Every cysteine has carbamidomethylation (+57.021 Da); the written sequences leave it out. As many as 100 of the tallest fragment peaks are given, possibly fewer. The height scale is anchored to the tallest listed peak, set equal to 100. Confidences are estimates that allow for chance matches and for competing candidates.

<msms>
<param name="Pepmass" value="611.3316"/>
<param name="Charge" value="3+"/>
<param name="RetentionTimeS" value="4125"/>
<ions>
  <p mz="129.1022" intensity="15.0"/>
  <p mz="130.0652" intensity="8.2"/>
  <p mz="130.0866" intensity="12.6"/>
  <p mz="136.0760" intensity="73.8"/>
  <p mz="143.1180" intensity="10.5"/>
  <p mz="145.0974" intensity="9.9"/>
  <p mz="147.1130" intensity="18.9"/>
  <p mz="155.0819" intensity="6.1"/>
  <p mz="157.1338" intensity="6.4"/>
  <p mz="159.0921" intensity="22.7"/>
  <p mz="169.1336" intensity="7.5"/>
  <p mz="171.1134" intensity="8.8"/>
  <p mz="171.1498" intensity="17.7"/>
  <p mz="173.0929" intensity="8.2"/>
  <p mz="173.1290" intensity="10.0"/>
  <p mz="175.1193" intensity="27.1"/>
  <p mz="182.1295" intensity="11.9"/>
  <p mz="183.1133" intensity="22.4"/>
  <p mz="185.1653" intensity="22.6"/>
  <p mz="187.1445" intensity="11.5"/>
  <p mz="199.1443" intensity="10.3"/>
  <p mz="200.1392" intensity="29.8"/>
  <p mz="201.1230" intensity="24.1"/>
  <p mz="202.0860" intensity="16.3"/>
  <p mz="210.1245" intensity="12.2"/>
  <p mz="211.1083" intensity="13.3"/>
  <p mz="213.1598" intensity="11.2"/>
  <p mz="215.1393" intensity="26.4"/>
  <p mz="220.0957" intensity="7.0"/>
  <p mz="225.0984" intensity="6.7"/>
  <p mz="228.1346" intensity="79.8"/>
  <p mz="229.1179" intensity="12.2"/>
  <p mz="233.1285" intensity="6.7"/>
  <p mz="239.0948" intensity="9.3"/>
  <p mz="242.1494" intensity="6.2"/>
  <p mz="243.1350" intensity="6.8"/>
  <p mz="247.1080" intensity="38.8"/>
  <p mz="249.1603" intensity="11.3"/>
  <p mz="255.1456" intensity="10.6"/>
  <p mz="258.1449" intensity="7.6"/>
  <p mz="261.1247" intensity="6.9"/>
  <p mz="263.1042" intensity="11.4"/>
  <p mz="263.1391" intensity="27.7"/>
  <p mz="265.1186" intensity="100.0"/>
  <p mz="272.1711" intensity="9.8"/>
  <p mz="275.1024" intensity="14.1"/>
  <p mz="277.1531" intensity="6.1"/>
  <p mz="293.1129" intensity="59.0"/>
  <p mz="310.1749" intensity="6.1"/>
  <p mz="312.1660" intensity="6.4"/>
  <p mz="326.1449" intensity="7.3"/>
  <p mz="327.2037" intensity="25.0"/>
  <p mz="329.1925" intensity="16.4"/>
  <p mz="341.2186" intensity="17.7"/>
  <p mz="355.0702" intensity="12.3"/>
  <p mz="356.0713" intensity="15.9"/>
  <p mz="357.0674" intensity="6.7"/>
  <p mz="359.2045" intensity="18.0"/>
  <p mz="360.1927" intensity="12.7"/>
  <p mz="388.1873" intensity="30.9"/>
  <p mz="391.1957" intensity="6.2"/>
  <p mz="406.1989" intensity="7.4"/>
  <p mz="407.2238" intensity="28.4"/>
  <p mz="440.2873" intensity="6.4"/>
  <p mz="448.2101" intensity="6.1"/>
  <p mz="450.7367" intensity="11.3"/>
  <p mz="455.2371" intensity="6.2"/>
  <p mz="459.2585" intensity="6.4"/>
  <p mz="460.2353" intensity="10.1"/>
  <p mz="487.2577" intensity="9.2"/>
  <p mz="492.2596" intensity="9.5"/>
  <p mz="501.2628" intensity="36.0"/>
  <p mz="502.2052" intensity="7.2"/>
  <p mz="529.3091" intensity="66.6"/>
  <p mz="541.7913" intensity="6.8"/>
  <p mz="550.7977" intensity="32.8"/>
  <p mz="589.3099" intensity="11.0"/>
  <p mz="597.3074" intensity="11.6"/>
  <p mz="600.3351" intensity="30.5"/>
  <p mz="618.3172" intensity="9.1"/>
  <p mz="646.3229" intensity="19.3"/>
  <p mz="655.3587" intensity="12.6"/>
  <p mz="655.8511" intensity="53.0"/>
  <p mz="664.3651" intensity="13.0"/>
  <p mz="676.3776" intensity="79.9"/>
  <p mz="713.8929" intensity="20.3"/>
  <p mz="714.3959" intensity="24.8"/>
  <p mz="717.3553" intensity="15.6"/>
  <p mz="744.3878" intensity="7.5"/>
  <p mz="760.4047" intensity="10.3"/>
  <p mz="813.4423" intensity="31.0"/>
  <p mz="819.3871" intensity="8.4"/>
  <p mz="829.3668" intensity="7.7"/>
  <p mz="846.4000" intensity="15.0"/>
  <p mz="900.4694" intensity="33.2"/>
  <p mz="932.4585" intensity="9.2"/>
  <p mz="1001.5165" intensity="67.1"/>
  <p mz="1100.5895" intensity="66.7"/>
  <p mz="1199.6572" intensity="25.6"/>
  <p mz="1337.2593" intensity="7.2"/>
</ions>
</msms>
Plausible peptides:
1. EYIVQVVTSHFGLSPR - secure, 99%
Calculated mass: 1830.9628 Da; Precursor error: +5.5 ppm; Bonds covered: 13 of 15; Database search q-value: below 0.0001
Assignments:
mz,ion
175.1193,y1 +R
272.1711,y2 +P
359.2045,y3 +S
529.3091,y5 +GL
676.3776,y6 +F
813.4423,y7 +H
407.2238,y7++
900.4694,y8 +S
450.7367,y8++
1001.5165,y9 +T
501.2628,y9++
1100.5895,y10 +V
550.7977,y10++
1199.6572,y11 +V
600.3351,y11++
664.3651,y12++ +Q
713.8929,y13++ +V
293.1129,b2 +EY
406.1989,b3 +I
255.1456,y2-NH3
228.1346,y4-NH3++
492.2596,y9-H2O++
541.7913,y10-H2O++
655.3587,y12-H2O++
655.8511,y12-NH3++
275.1024,b2-H2O
388.1873,b3-H2O
487.2577,b4-H2O
265.1186,a2
143.1180,int. GL-CO
171.1134,int. GL
171.1498,int. VV-CO
173.1290,int. VT-CO
183.1133,int. VT-H2O
185.1653,int. IV-CO
199.1443,int. VV
201.1230,int. VT
213.1598,int. IV
225.0984,int. SH
249.1603,int. YI-CO
258.1449,int. GLS
277.1531,int. YI
326.1449,int. TSH
327.2037,int. VQV
341.2186,int. IVQ
440.2873,int. IVQV
136.0760,imm(Y)
714.3959,y13++ isotope

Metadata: The peptides result from digestion with trypsin. Fragmentation type: HCD.